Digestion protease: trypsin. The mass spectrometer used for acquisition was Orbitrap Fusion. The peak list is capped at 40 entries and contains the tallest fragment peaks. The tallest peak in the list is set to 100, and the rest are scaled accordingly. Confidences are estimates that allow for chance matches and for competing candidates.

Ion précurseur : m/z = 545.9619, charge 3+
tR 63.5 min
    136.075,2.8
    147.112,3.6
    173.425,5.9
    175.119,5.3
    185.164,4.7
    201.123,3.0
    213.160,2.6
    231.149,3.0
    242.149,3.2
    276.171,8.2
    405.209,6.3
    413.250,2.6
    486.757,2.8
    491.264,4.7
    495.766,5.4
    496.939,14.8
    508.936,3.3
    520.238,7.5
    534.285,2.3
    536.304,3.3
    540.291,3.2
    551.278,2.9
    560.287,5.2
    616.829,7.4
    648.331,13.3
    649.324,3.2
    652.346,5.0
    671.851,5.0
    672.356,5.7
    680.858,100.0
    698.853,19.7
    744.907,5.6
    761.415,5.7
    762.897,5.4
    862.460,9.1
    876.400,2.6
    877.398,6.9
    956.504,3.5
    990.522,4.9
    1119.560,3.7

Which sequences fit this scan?
FKGALEQTIKDTER (confidence 99%)

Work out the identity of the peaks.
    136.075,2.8 [?]
    147.112,3.6 [?]
    173.425,5.9 [?]
    175.119,5.3 [y1]
    185.164,4.7 [?]
    201.123,3.0 [?]
    213.160,2.6 [?]
    231.149,3.0 [?]
    242.149,3.2 [internal GAL]
    276.171,8.2 [b2]
    405.209,6.3 [y3]
    413.250,2.6 [?]
    486.757,2.8 [y8-18^2]
    491.264,4.7 [?]
    495.766,5.4 [y8^2]
    496.939,14.8 [y13^3]
    508.936,3.3 [?]
    520.238,7.5 [y4]
    534.285,2.3 [?]
    536.304,3.3 [?]
    540.291,3.2 [precursor-17^3]
    551.278,2.9 [y9-18^2]
    560.287,5.2 [y9^2]
    616.829,7.4 [y10^2]
    648.331,13.3 [y5]
    649.324,3.2 [?]
    652.346,5.0 [y11^2]
    671.851,5.0 [y12-18^2]
    672.356,5.7 [y12-18^2 M+1]
    680.858,100.0 [y12^2]
    698.853,19.7 [?]
    744.907,5.6 [y13^2]
    761.415,5.7 [y6]
    762.897,5.4 [?]
    862.460,9.1 [y7]
    876.400,2.6 [?]
    877.398,6.9 [?]
    956.504,3.5 [?]
    990.522,4.9 [y8]
    1119.560,3.7 [y9]